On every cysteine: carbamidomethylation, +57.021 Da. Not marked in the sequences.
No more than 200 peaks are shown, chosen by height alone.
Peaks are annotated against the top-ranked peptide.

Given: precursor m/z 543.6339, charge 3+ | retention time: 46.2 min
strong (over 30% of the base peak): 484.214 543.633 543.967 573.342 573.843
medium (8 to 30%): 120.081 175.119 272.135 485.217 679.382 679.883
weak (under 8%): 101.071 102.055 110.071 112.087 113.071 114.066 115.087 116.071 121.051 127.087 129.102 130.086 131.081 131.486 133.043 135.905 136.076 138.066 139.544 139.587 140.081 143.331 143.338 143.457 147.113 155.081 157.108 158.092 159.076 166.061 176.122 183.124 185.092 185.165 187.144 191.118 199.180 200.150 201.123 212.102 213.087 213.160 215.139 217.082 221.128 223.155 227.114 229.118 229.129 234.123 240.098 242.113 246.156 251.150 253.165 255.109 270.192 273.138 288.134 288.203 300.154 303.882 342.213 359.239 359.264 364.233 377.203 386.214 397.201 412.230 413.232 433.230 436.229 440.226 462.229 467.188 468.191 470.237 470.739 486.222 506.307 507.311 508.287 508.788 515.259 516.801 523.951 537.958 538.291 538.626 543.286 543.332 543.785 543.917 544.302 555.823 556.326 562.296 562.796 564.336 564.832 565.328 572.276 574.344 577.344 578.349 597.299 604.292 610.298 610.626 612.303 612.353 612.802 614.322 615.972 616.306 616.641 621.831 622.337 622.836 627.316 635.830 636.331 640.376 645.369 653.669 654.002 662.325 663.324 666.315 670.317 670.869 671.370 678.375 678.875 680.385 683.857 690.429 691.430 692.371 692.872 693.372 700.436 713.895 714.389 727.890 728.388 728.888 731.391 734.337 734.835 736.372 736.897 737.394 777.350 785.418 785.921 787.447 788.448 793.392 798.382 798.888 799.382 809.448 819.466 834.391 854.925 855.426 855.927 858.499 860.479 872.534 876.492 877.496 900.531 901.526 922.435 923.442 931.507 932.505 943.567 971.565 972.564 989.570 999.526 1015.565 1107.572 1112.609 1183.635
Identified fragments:
m/z 573.342: y10²⁺
m/z 543.633: prec³⁺
m/z 573.843: y10²⁺+i
m/z 484.214: b4
m/z 543.967: prec³⁺+i
m/z 272.135: b2
m/z 679.382: y12²⁺
m/z 175.119: y1
m/z 679.883: y12²⁺+i
m/z 120.081: imm F
m/z 485.217: b4+i
m/z 876.492: y8
m/z 544.302: prec³⁺+2i
m/z 635.830: b11²⁺
m/z 577.344: y5
m/z 690.429: y6
m/z 574.344: y10²⁺+2i
m/z 537.958: prec-NH3³⁺
m/z 727.890: b13²⁺
m/z 467.188: b4-NH3
m/z 692.371: b12²⁺
m/z 538.291: prec-NH3³⁺+i
m/z 201.123: internal-DL-CO
m/z 636.331: b11²⁺+i
m/z 506.307: y4
m/z 692.872: b12²⁺+i
m/z 112.087: imm R-NH3
m/z 255.109: b2-NH3
m/z 158.092: y1-NH3
m/z 562.296: b10²⁺
m/z 877.496: y8+i
m/z 213.087: internal-DP
m/z 728.388: b13²⁺+i
m/z 736.897: y13²⁺
m/z 229.129: y2-NH3
m/z 922.435: b8-NH3
m/z 157.108: y1-H2O
m/z 470.237: b8²⁺
m/z 102.055: imm E
m/z 377.203: b6²⁺
m/z 680.385: y12²⁺+2i
m/z 562.796: b10²⁺+i
m/z 229.118: internal-DL
m/z 737.394: y13²⁺+i
m/z 597.299: b5
m/z 508.287: y9-NH3²⁺
m/z 1015.565: y9-NH3
m/z 342.213: y3-NH3
m/z 923.442: b8-NH3+i
m/z 793.392: b7-NH3
m/z 564.832: y10-NH3²⁺
m/z 273.138: b2+i
m/z 270.192: internal-LR
m/z 671.370: y12-NH3²⁺+i
m/z 819.466: y7
m/z 578.349: y5+i
m/z 691.430: y6+i
m/z 185.092: internal-DP-CO
m/z 670.869: y12-NH3²⁺
m/z 468.191: b4-NH3+i
m/z 728.888: b13²⁺+2i
m/z 516.801: y9²⁺
m/z 246.156: y2
m/z 538.626: prec-NH3³⁺+2i
m/z 176.122: y1+i
m/z 397.201: b7-NH3²⁺
m/z 359.239: y3
m/z 564.336: y10-H2O²⁺
m/z 300.154: internal-GEL
m/z 508.788: y9-NH3²⁺+i
m/z 470.739: b8²⁺+i
m/z 486.222: b4+2i
m/z 736.372: b6-NH3
m/z 507.311: y4+i
m/z 693.372: b12²⁺+2i
m/z 683.857: b12-NH3²⁺
m/z 627.316: b11-NH3²⁺
Assignment: RDPDLRGELAFLAR
Match confidence: 99%
PTMs: none | Formula: C71H117N23O21 | Error: +0.3 ppm | Bond coverage: 12 of 13 | From protein: Isoform PR72 of Serine/threonine-protein phosphatase 2A regulatory subunit B'' subunit alpha (PPP2R3A, Q06190-2) | Location: 10-23 | Organism: Homo sapiens | Stretches of unproven order: P3-D4

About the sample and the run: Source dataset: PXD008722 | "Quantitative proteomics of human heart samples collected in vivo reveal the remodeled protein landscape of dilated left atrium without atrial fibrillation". Species sampled: Homo sapiens. Digestion: trypsin. The measurements used Q Exactive as the mass spectrometer and HCD for fragmentation.